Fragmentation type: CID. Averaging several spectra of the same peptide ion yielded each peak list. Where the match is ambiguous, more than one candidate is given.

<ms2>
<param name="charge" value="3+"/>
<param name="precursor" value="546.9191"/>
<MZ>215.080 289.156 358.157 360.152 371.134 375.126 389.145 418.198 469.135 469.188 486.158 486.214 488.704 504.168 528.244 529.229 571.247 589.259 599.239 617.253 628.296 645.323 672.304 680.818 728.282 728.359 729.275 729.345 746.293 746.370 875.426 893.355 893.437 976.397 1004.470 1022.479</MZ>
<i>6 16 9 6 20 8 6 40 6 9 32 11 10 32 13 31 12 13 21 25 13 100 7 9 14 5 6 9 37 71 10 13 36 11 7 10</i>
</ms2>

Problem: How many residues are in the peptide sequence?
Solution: A total of 13 residues.

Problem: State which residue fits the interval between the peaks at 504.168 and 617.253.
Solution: With a residue mass of 113.084, leucine or isoleucine (L/I) matches the gap of 113.085.

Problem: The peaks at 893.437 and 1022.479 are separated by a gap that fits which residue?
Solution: The gap is 129.042, which matches glutamate (E), residue mass 129.043.

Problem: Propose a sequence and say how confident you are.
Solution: EMQDIEFTVQENR (high)

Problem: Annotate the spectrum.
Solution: {"645.323": "y5", "746.370": "y6", "418.198": "y3", "746.293": "b6", "893.437": "y7", "504.168": "b4", "486.158": "b4-H2O", "529.229": "y4-NH3", "617.253": "b5", "599.239": "b5-H2O", "371.134": "b3-H2O", "289.156": "y2", "728.282": "b6-H2O", "628.296": "y5-NH3", "589.259": "a5", "893.355": "b7", "528.244": "y4-H2O", "976.397": "b8-H2O", "486.214": "internal QDIE", "1022.479": "y8", "875.426": "y7-H2O", "729.345": "y6-NH3", "358.157": "internal DIE", "680.818": "y11-H2O++", "375.126": "internal MQD", "1004.470": "y8-H2O", "389.145": "b3", "729.275": "b6-H2O M+1", "728.359": "y6-H2O"}

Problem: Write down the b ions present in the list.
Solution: b3, b4, b5, b6 and b7.

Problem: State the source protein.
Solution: Pyruvate, phosphate dikinase 1, chloroplastic (PPDK1, P11155), residues 392 to 404.

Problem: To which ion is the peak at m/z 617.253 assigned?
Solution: The ion observed at m/z 617.253 is b5. It represents the first 5 residues (EMQDI), charge 1+.

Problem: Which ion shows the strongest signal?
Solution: Ion: y5. m/z: 645.323. Corresponds to the last 5 residues (VQENR), charge 1+.